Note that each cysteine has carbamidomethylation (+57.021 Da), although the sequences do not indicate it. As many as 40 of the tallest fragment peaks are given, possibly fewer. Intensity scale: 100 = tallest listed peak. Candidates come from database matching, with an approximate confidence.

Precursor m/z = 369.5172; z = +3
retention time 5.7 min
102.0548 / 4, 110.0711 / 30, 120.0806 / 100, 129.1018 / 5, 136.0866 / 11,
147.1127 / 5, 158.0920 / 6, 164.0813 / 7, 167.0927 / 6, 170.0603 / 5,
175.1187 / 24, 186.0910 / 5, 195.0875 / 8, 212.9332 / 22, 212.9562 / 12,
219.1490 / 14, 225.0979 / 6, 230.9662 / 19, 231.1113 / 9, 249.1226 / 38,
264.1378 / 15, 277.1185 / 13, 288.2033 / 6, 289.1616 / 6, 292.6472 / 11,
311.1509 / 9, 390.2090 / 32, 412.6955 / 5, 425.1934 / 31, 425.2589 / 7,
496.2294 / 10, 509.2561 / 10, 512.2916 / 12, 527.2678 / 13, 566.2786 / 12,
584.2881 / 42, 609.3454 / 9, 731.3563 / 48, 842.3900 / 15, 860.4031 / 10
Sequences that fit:
* VFEFGHTNR [very high]
Mods: none | Molecular formula: C50H71N15O14 | Error: -0.7 ppm | Intensity explained: 70% | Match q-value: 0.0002 | Measured neutral mass: 1105.530 Da
Peak assignments:
imm. E	102.0548
imm. H	110.0711
imm. F	120.0806
y1-NH3	158.0920
int(GH-CO)	167.0927
y1	175.1187
int(GH)	195.0875
a2	219.1490
int(FE-CO)	249.1226
y4++	264.1378
int(FE)	277.1185
y2	289.1616
y5++	292.6472
y3	390.2090
y4-H2O	509.2561
y4	527.2678
y5-H2O	566.2786
y5	584.2881
y6	731.3563
y7-H2O	842.3900
y7	860.4031

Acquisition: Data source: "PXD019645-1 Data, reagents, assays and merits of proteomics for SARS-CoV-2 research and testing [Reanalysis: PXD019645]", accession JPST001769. Enzyme used for proteolysis: trypsin. Recorded on Orbitrap Fusion Lumos.